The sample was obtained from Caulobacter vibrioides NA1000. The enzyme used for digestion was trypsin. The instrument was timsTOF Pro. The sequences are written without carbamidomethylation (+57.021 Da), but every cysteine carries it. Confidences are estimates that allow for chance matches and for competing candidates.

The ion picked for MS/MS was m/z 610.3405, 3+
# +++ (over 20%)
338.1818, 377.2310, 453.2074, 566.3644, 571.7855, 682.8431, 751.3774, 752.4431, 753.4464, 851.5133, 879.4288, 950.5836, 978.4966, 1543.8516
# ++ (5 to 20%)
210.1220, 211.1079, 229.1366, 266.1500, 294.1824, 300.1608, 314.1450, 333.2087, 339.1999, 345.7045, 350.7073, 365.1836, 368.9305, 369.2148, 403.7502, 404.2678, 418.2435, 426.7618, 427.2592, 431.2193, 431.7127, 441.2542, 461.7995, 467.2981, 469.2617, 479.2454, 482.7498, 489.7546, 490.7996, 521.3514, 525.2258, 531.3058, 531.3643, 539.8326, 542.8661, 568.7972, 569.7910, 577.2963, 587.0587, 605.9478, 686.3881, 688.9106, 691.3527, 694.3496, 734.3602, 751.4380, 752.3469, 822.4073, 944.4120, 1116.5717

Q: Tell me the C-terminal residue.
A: Arginine, R.

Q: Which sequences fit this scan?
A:
#1 WVKPQLVVQGQLDYR, 0.99

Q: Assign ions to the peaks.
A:
y6: 751.3774
y7: 879.4288
b7: 851.5133
y13: 1543.8516
b6: 752.4431
y8: 978.4966
y2: 338.1818
b8: 950.5836
y3: 453.2074
y5: 694.3496
int(PQL): 339.1999
int(KPQL): 467.2981
b9-17^2+: 531.3058
y7-18^2+: 431.2193
y8^2+: 489.7546
b12^2+: 688.9106
y7-17^2+: 431.7127
int(QGQ): 314.1450

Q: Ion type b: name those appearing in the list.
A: b6, b7, b8 and b12.

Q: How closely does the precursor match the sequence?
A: The expected m/z is 610.3405, making the error +0.1 ppm.

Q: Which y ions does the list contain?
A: y2, y3, y5, y6, y7, y8 and y13.

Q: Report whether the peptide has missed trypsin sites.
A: No.